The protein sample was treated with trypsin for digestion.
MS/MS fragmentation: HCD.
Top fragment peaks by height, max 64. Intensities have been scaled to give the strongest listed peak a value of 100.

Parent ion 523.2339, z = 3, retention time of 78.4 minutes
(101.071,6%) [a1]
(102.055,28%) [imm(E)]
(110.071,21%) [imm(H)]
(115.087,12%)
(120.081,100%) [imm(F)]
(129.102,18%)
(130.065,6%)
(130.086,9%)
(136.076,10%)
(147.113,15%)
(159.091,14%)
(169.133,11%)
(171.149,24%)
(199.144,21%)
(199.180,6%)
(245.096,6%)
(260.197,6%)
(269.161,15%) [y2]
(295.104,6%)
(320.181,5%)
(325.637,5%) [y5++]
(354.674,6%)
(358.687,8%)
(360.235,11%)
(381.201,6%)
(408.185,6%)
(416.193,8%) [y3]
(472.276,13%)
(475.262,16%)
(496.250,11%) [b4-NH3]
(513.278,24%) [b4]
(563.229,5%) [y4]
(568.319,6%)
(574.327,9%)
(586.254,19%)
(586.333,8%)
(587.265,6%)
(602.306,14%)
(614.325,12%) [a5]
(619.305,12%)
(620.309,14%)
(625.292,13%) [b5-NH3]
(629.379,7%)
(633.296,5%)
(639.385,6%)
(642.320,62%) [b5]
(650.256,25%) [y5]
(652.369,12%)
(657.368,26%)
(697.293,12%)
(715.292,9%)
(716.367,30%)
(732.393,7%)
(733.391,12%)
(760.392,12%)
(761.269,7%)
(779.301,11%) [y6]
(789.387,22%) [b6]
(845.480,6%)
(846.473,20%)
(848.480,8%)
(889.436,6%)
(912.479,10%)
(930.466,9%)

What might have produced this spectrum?
QRIDEFESM[Oxidation]M[Oxidation]HL (99%)
Probable second peptide in the scan: SRLQTAPVPM[Oxidation]PDLK (3+, m/z 523.62): y1 = 147.113, y2 = 260.197, y4 = 472.276, b5 = 586.333, b6 = 657.368, y6 = 716.367, y8 = 912.479